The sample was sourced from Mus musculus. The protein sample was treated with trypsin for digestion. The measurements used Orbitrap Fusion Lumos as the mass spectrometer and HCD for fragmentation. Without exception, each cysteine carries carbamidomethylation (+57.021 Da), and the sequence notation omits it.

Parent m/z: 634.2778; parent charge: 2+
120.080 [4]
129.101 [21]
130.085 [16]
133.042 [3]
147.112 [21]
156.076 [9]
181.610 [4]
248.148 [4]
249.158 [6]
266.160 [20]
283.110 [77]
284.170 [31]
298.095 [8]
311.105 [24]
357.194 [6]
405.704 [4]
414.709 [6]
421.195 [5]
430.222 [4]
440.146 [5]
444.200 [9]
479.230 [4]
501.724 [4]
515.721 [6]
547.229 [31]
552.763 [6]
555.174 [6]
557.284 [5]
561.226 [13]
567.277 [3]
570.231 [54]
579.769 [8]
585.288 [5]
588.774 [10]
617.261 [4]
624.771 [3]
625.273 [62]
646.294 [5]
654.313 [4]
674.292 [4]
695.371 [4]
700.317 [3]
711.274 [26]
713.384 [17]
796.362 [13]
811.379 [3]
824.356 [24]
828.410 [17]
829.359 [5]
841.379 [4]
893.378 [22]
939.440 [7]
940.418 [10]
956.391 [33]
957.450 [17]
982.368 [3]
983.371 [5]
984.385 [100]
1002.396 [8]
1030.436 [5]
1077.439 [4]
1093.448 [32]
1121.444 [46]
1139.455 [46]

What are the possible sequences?
  M(diox)FEDRLCHK 90%

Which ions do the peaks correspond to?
{"b7": 984.385, "a2": 283.110, "p-H2O^2": 625.273, "b8": 1121.444, "a7": 956.391, "a8": 1093.448, "y2": 284.170, "b5": 711.274, "b6": 824.356, "b2": 311.105, "y1": 147.112, "y1-H2O": 129.101, "y2-H2O": 266.160, "y6": 828.410, "y7": 957.450, "y5": 713.384, "y1-NH3": 130.085, "b8^2": 561.226, "a6": 796.362, "y7-NH3": 940.418, "y3": 444.200, "int(CH)": 298.095, "y7-H2O": 939.440, "b4": 555.174, "y8^2": 552.763, "y6^2": 414.709, "y5^2": 357.194, "b3": 440.146, "y4": 557.284, "int(RLC)": 430.222, "y7^2": 479.230, "immonium F": 120.080, "y6-H2O^2": 405.704, "int(RLCH)": 567.277, "y6-NH3": 811.379, "immonium C(cam)": 133.042}